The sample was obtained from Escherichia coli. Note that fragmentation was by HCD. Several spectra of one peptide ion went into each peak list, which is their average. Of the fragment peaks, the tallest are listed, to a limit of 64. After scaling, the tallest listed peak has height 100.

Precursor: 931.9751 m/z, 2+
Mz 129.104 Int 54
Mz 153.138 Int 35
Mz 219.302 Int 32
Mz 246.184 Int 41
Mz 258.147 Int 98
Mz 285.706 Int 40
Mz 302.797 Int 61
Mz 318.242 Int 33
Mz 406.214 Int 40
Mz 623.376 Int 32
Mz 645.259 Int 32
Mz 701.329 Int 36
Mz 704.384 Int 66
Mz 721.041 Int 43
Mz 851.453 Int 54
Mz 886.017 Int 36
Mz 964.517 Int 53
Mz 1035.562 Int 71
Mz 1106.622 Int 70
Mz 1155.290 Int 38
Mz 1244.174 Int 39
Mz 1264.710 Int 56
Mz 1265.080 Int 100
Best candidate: SGIAGDQQAALFGQLC(+57.02)VK
Confidence: 0.90
Modified residues: carbamidomethylation on C16; Bonds covered: 8 of 17; From protein: Glycerol kinase (glpK, P0A6F3); Location: 241-258; Organism: Escherichia coli; Residues the ladder does not order: S1-I3, A4-Q8, G13-L15, V17-K18
Peak assignments:
  129.104 y1-H2O
  246.184 y2
  258.147 b3
  406.214 y3
  704.384 y6
  851.453 y7
  964.517 y8
  1035.562 y9
  1106.622 y10